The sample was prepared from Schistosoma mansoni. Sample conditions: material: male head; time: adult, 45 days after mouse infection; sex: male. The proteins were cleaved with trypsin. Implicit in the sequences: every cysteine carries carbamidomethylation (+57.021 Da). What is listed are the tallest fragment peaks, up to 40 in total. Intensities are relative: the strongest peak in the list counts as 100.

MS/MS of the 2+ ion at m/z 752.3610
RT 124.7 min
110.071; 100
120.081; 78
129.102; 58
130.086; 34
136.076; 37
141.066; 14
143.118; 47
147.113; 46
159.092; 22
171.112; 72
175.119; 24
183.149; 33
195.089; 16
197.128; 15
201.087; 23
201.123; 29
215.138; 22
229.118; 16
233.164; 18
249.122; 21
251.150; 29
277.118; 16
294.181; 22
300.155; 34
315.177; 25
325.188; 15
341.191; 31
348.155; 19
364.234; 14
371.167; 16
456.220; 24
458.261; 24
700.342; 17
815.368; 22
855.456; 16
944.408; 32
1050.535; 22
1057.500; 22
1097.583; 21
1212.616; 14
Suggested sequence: VAEFLEDMIDGHK
Assignment confidence: secure
PTMs: none
Elemental formula: C66H102N16O22S
Monoisotopic mass: 1502.7075 Da
Error: -0.1 ppm
Backbone bonds with an ion: 9 of 12
Source protein: Innexin (inx, G4V7R3)
Position in protein: 165-177
Species: Schistosoma mansoni
Order not fixed by the main ion series: V1-A2, M8-I9, G11-H12
Fragment ions: 110.071 -> imm(H), 120.081 -> imm(F), 129.102 -> y1-18, 130.086 -> y1-17, 143.118 -> a2, 147.113 -> y1, 171.112 -> b2, 195.089 -> int. GH, 201.087 -> int. AE, 201.123 -> int. ID-28, 229.118 -> int. ID, 249.122 -> int. EF-28, 277.118 -> int. EF, 300.155 -> b3, 341.191 -> y3, 348.155 -> int. AEF, 456.220 -> y4, 700.342 -> y6, 815.368 -> y7, 944.408 -> y8, 1057.500 -> y9